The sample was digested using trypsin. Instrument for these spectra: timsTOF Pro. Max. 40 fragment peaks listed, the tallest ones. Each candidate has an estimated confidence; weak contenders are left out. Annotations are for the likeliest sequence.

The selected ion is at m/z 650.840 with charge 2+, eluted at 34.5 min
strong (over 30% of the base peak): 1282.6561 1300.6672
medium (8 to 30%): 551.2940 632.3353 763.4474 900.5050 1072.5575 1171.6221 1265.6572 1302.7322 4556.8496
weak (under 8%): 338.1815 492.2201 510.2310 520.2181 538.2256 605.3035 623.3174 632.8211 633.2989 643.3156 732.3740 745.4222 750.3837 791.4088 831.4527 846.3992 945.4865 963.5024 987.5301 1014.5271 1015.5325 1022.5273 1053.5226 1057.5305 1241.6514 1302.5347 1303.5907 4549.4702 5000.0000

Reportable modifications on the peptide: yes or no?
Nope.

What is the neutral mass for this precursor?
1299.665 Da, obtained as 2 × (m/z − 1.00728).

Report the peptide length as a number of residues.
11 residues in total.

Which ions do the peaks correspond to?
338.1815: y2 +YR | 551.2940: y4 +NV | 763.4474: y6 +LV | 900.5050: y7 +H | 1015.5325: y8 +D | 1072.5575: y9 +G | 1171.6221: y10 +V | 538.2256: b5 | 750.3837: b7 +LV | 520.2181: b5-H2O | 633.2989: b6-H2O | 732.3740: b7-H2O | 945.4865: b9-H2O | 510.2310: a5 | 1300.6672: parent

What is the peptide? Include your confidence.
EVGDHLVNVYR (confidence 0.99)

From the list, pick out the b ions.
b5 and b7.